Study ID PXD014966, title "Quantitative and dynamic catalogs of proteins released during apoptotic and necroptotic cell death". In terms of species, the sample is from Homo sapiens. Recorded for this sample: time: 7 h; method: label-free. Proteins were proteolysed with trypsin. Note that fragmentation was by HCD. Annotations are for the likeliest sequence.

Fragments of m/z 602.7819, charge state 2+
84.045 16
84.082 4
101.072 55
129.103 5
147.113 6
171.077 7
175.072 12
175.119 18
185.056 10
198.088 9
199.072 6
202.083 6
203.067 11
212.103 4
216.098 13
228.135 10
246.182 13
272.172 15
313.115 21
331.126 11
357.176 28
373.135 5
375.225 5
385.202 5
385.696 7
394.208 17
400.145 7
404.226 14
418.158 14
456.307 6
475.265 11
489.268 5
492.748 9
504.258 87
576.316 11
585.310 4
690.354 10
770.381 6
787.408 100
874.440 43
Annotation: 84.045: Imm-Q-NH3, 101.072: Imm-Q, 175.072: a2, 175.119: y1, 185.056: b2-H2O, 198.088: int SQ-H2O, 203.067: b2, 212.103: int PN, 216.098: int SQ, 313.115: b3-H2O, 331.126: b3, 385.202: y7-H2O++, 385.696: y7-NH3++, 394.208: y7++, 400.145: b4-H2O, 404.226: y3, 418.158: b4, 475.265: y4, 492.748: y9-H2O++, 576.316: y5, 690.354: y6, 770.381: y7-NH3, 787.408: y7, 874.440: y8
Call: DSQSPNTATQR
Confidence: 0.99
Elemental formula: C46H77N17O21
Calculated monoisotopic mass: 1203.5480 Da
Mass error: +1.0 ppm
Share of listed intensity explained: 67%
Bond coverage: 8 of 10
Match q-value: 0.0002
Protein match: Transportin-2 (TNPO2, O14787)
Residues: 19-29
Stretches of unproven order: D1-S2, T9-Q10